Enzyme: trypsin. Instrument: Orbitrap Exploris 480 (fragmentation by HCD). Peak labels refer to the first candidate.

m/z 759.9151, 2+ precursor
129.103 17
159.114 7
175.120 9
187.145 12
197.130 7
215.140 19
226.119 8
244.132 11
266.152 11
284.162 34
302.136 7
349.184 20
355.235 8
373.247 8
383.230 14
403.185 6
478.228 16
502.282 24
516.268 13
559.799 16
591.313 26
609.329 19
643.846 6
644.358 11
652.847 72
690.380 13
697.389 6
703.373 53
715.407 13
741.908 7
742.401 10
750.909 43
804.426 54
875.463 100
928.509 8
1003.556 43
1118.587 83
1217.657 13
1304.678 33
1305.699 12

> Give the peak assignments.
y1 = 175.120, a2 = 187.145, b2-H2O = 197.130, b2 = 215.140, internal-DK = 244.132, b3-H2O = 284.162, internal-SVD = 302.136, y3 = 349.184, b4-H2O = 383.230, internal-TSVD = 403.185, y4 = 478.228, y9 2+ = 502.282, b5 = 516.268, y10 2+ = 559.799, y5 = 591.313, y11 2+ = 609.329, y12-H2O 2+ = 643.846, b6 = 644.358, y12 2+ = 652.847, y6 = 690.380, b7-H2O = 697.389, y13 2+ = 703.373, b7 = 715.407, prec-H2O 2+ = 750.909, y7 = 804.426, y8 = 875.463, b9 = 928.509, y9 = 1003.556, y10 = 1118.587, y11 = 1217.657, y12 = 1304.678

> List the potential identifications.
LTSVDKANVLESSR
Confidence: very strong

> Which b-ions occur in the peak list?
b2, b5, b6, b7 and b9.

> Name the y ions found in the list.
y1, y3, y4, y5, y6, y7, y8, y9, y10, y11, y12 and y13.